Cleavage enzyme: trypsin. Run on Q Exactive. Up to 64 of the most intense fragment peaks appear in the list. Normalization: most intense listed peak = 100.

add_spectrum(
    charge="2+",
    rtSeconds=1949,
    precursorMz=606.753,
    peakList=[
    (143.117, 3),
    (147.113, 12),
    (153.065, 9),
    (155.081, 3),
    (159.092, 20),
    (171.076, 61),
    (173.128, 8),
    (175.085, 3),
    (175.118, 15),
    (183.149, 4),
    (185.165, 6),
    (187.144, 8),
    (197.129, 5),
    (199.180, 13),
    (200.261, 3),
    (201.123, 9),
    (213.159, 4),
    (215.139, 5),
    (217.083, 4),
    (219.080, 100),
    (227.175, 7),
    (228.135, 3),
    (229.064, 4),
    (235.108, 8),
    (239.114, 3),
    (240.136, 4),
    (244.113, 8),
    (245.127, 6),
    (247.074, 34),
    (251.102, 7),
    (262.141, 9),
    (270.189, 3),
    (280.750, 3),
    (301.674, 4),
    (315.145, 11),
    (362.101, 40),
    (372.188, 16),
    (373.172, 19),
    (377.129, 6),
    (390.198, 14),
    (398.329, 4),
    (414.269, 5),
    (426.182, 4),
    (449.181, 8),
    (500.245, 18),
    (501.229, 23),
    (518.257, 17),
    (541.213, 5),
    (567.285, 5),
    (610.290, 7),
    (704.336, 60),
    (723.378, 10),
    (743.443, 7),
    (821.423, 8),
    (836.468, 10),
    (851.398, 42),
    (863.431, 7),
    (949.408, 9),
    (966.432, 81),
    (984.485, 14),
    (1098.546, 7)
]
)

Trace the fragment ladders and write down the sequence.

The precursor at m/z 606.753, charge 2+, has a neutral mass of 1211.491 Da.

y series, reading in from the C-terminus, initial value water plus a proton (19.018):
y1 147.113: +128.095 = K
y2 262.141: +115.028 = D
y3 390.198: +128.057 = Q
y4 518.257: +128.059 = Q
y5 704.336: +186.079 = W
y6 851.398: +147.062 = F
y7 966.432: +115.034 = D
MH+ - last y ion: 246.07 = a gap that may be D + M (this step gives no order)

b ions: N-terminus first, starting mass one proton (1.007):
b2 247.074: +246.067 = a gap that may be D + M (this step gives no order)
b3 362.101: +115.027 = D

Result: [246.067 Da]DFWQQDK, incomplete where a mass is shown.

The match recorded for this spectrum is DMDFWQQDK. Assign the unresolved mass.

246.067: DM, 246.067 by calculation
The peptide's calculated mass is 1211.492 Da.

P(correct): 0.99
Explained peaks: {"147.113": "y1", "159.092": "imm. W", "219.080": "a2", "229.064": "b2-H2O", "247.074": "b2", "262.141": "y2", "315.145": "internal WQ", "362.101": "b3", "372.188": "y3-H2O", "373.172": "y3-NH3", "390.198": "y3", "449.181": "internal DFW", "500.245": "y4-H2O", "501.229": "y4-NH3", "518.257": "y4", "704.336": "y5", "851.398": "y6", "949.408": "y7-NH3", "966.432": "y7"}